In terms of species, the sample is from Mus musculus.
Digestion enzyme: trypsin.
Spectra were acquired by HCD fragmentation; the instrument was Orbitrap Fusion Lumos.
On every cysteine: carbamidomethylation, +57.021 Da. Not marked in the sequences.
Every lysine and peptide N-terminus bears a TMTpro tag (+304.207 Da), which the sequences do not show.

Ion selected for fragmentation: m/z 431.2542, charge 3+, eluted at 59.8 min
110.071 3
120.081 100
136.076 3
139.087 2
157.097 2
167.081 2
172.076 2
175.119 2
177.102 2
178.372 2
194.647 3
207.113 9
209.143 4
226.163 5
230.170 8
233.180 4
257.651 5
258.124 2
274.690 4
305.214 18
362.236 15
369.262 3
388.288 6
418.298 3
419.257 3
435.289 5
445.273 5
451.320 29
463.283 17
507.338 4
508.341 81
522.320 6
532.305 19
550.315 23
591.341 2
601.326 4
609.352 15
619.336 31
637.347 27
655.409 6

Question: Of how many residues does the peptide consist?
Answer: Peptide length = 7 residues.

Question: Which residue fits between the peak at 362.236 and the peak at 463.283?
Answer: A gap of 101.047 fits threonine (T), residue mass 101.048.

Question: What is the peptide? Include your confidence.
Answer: GTSSFGK (very strong, 99%)

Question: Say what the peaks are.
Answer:
120.081,immonium F
226.163,y1++
305.214,tag ion
362.236,b1
435.289,a2
445.273,b2-H2O
451.320,y1
463.283,b2
508.341,y2
522.320,a3
532.305,b3-H2O
550.315,b3
609.352,a4
619.336,b4-H2O
637.347,b4
655.409,y3

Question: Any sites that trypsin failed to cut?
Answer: Zero missed sites.